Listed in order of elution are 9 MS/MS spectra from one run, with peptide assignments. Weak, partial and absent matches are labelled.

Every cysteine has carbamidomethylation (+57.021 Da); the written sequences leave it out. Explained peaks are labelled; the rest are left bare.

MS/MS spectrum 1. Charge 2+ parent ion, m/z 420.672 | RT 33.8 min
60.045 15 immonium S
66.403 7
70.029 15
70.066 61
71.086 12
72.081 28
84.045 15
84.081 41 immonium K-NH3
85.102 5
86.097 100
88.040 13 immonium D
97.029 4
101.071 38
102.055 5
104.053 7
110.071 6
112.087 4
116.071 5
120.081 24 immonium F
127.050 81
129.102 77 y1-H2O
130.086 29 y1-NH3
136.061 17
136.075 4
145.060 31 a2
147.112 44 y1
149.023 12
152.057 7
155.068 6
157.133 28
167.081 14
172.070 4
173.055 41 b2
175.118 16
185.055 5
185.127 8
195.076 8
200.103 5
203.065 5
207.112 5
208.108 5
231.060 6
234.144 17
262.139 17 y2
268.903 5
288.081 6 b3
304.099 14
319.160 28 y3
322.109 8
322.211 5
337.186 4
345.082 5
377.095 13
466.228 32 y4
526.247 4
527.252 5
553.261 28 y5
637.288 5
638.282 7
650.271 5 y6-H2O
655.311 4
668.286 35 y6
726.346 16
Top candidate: GDDSFGDK
Probability correct: 0.99
Lower-ranked matches: n/a
PTMs: none | Monoisotopic mass: 839.3297 Da | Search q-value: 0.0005

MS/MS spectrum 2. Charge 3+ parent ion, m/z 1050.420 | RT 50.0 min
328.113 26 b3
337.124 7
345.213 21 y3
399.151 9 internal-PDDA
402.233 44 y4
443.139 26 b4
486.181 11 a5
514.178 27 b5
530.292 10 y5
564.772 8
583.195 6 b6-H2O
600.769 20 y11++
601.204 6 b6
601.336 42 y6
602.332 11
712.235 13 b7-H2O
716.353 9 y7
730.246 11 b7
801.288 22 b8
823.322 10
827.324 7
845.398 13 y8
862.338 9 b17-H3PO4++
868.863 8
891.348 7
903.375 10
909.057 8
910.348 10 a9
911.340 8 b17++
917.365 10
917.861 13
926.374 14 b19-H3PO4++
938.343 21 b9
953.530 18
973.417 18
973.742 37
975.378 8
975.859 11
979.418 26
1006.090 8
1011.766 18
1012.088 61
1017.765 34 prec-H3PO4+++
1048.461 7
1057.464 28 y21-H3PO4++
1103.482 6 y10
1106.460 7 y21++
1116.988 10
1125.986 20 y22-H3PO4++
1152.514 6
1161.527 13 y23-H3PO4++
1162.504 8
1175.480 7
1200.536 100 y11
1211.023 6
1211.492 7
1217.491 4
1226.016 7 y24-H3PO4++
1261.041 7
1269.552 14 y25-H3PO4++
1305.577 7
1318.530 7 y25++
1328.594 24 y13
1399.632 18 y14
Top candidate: DPDDASEAHGS[Phospho]SSREEAGAPEEEDAQGPTK
Probability correct: 0.35
Lower-ranked matches: DPDDASEAHGSS[Phospho]SREEAGAPEEEDAQGPTK, probability 0.30; DPDDASEAHGSSS[Phospho]REEAGAPEEEDAQGPTK, probability 0.30
The peaks do not settle the modification site.

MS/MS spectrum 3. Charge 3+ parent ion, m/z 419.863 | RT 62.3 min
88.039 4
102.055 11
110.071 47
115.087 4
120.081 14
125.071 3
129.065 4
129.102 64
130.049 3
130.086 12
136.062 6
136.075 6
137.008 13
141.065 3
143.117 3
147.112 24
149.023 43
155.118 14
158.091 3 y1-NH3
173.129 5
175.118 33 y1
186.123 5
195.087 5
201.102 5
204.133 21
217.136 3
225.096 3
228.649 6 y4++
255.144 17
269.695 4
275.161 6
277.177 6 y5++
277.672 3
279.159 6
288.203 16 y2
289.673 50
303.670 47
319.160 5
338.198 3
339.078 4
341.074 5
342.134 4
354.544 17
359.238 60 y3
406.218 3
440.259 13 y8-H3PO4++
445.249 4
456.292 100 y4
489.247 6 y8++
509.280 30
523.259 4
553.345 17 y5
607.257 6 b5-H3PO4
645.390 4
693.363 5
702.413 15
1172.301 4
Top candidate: S[Phospho]LT[Phospho]RSPPAIR
Probability correct: 0.60
Lower-ranked matches: S[Phospho]LTRS[Phospho]PPAIR, probability 0.35
The peaks do not settle the modification site.

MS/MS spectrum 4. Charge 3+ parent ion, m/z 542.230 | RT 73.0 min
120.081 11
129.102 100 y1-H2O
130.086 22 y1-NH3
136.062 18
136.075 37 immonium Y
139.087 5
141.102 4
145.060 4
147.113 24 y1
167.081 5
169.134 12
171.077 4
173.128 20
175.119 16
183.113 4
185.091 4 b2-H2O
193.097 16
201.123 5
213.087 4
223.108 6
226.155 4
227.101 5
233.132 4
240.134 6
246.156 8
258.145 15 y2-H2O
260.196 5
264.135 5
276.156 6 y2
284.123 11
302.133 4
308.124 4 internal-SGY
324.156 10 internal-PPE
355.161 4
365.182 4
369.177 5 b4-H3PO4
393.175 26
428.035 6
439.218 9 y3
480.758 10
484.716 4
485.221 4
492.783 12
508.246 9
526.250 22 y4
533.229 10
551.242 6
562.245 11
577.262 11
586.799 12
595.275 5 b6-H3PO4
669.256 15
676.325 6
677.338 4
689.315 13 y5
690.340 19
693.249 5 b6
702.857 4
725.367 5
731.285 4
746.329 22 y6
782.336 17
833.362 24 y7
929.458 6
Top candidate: TTS[Phospho]PPEVSGYSYEK
Probability correct: 0.40
Lower-ranked matches: T[Phospho]TSPPEVSGYSYEK, probability 0.30; TT[Phospho]SPPEVSGYSYEK, probability 0.25
The peaks do not settle the modification site.

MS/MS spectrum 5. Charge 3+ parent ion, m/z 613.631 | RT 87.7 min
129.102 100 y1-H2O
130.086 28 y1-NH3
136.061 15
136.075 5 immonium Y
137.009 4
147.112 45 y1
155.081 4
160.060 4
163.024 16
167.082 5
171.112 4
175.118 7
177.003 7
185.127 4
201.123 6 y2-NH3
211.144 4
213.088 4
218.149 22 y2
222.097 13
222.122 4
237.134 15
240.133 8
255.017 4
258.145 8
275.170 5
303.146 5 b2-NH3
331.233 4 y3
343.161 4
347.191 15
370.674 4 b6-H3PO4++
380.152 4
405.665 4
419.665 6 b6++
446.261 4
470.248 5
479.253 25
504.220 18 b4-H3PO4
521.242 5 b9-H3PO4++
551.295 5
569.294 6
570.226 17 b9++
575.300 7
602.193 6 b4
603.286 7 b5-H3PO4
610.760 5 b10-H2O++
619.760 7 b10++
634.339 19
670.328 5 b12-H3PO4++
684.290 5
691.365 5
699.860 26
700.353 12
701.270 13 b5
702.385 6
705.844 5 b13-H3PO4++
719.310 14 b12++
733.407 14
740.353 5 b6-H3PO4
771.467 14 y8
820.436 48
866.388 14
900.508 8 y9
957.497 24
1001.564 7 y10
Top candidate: YRS[Phospho]DVHTEAVQAALAK
Probability correct: 0.99
Lower-ranked matches: n/a
PTMs: phosphorylation on S3 | Monoisotopic mass: 1837.8724 Da

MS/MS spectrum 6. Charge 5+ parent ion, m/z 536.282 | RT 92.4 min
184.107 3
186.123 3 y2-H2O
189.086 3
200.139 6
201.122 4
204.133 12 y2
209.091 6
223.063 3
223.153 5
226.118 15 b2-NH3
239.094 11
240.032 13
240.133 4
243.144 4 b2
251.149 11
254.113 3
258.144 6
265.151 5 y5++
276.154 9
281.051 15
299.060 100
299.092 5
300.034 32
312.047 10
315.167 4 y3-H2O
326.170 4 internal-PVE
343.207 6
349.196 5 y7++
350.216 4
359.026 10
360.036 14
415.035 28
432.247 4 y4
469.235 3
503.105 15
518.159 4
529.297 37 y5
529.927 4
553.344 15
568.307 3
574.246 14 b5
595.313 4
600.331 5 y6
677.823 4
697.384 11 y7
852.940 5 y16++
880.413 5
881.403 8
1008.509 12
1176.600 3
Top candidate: NKDTDISAKPEGVREPDKPAPVEGK
Probability correct: 0.90
Lower-ranked matches: n/a
PTMs: none | Monoisotopic mass: 2676.3719 Da | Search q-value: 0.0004

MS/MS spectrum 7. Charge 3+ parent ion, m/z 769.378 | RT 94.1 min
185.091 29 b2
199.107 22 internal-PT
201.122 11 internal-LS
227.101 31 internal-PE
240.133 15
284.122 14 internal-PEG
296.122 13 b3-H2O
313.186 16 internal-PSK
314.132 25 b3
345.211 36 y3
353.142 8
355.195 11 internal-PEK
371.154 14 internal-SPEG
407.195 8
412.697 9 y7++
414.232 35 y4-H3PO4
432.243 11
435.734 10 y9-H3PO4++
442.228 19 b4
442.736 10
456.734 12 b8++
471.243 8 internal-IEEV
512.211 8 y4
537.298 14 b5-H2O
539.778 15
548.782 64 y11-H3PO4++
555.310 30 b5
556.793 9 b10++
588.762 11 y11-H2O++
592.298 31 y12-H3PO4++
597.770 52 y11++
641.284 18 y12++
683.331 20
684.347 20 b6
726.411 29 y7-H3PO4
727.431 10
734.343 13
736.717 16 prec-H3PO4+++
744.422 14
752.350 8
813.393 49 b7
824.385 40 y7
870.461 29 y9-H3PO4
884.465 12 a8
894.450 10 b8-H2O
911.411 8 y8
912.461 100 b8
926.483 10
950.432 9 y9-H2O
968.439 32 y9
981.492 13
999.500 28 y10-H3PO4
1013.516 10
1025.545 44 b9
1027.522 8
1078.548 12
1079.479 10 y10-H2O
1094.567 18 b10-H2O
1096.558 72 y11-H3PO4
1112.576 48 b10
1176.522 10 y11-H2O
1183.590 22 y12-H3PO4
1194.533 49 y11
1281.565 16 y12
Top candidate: SPEKIEEVLSPEGSPSKS[Phospho]PTK
Probability correct: 0.90
Lower-ranked matches: n/a
PTMs: phosphorylation on S18 | Monoisotopic mass: 2305.1090 Da

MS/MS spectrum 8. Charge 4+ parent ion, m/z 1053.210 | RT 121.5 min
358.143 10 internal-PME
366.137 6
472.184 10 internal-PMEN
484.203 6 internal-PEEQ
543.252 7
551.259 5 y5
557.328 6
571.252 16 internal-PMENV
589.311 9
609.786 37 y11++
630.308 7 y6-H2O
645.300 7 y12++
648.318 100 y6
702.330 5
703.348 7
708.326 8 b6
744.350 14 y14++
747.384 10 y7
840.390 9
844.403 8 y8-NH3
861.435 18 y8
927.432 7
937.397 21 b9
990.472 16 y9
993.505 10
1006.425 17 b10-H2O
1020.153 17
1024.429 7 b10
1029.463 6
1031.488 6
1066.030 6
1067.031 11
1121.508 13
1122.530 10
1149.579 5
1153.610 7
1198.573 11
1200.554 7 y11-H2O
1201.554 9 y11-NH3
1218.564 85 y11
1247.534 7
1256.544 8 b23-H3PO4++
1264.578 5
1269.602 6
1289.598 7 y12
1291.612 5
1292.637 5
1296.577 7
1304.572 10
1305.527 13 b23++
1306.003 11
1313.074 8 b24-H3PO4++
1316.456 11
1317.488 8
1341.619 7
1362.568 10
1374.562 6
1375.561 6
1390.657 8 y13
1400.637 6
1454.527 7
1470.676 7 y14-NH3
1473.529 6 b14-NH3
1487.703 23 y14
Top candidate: SVYSDRGGDSPDSS[Phospho]PEEQKS[Phospho]VIEIPTAPMENVPSTESK
Probability correct: 0.30
Lower-ranked matches: SVYSDRGGDSPDS[Phospho]S[Phospho]PEEQKSVIEIPTAPMENVPSTESK, probability 0.25; SVYSDRGGDS[Phospho]PDSS[Phospho]PEEQKSVIEIPTAPMENVPSTESK, probability 0.20; SVYSDRGGDSPDS[Phospho]SPEEQKS[Phospho]VIEIPTAPMENVPSTESK, probability 0.05
The peaks do not settle the modification site.

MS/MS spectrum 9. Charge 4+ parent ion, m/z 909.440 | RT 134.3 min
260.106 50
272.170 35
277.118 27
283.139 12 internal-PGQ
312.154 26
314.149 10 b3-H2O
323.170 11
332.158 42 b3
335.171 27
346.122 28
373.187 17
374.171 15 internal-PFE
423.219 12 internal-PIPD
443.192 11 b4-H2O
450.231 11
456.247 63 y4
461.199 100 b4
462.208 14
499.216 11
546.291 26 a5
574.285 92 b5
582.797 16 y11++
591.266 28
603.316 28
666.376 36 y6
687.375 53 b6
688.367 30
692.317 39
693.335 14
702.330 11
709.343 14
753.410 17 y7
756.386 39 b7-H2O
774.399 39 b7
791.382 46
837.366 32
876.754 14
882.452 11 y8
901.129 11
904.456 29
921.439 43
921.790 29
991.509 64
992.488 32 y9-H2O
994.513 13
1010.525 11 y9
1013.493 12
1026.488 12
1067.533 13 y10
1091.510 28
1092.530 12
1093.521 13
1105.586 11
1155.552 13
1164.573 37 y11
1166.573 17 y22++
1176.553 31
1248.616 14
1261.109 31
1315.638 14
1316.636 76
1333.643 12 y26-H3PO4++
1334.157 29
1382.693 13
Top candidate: SPFEIISPPAS[Phospho]PPEM[Oxidation]VGQRVPSAPGQESPIPDPK
Probability correct: 0.85
Lower-ranked matches: n/a
PTMs: phosphorylation on S11 and oxidation on M15 | Monoisotopic mass: 3633.7426 Da | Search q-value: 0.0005

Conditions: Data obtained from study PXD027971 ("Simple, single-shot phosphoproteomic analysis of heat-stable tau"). Species in the dataset: Macaca mulatta and Rattus norvegicus. Conditions of this sample: material: dorsolateral prefrontal cortex; time: 19.5 years of age; age group: aged, low tau phosphorylation; extract: heat-stable fraction, TiO2 phosphopeptide enrichment. The digestion used trypsin. Spectra from Q Exactive.